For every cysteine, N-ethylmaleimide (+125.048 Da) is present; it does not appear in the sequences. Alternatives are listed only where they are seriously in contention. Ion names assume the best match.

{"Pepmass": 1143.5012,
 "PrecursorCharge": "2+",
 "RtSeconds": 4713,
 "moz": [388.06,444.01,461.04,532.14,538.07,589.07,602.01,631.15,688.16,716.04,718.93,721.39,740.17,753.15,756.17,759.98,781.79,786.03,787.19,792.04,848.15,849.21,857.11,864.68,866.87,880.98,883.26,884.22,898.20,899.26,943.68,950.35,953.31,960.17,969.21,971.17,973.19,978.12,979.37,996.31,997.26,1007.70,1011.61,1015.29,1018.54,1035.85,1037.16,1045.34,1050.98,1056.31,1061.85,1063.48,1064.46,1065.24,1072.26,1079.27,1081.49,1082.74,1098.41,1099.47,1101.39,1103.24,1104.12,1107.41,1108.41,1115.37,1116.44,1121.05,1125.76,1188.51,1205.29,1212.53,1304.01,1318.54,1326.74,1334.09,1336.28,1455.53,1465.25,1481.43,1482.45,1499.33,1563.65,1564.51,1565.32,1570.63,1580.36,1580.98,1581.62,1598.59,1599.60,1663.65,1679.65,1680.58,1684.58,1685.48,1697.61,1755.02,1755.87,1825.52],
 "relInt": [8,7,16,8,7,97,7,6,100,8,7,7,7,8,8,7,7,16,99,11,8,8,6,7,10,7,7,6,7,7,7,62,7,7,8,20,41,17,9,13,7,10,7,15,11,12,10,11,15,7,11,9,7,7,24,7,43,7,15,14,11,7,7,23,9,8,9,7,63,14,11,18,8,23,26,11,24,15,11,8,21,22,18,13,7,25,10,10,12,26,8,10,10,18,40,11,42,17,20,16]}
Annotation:
461.04 y4
532.14 y5 +A
589.07 y6 +G
688.16 y7 +V
787.19 y8 +V
950.35 y9 +Y
1081.49 y10 +M
1212.53 y11 +M
1326.74 y12 +N
1455.53 y13 +E
1570.63 y14 +D
786.03 y14++
1684.58 y15 +N
1755.87 y16 +A
1035.85 y18++ +EW
602.01 b5
716.04 b6 +N
960.17 b8 +DE
1205.29 b10 +NM
1336.28 b11 +M
1499.33 b12 +Y
1598.59 b13 +V
1697.61 b14 +V
1825.52 b16 +GA
444.01 y4-NH3
1063.48 y10-H2O
1056.31 b9-H2O
1318.54 b11-H2O
1481.43 b12-H2O
1482.45 b12-NH3
1581.62 b13-NH3
1679.65 b14-H2O
1680.58 b14-NH3
1599.60 b13 M+1
1685.48 y15 M+1
Hits:
1. SQEWANDENMMYVVGATQGR (99%)
Modified residues: none; Formula: C95H144N28O34S2; Error: +1.6 ppm; Matched intensity: 55%; Bonds covered: 14 of 19; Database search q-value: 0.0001; Residues whose order the peaks leave open: S1-Q2, E3-W4, T17-R20

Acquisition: Proteins were proteolysed with trypsin. Spectra were acquired by CID fragmentation; the instrument was Orbitrap Fusion Lumos. Fragment tolerance: 0.5 m/z.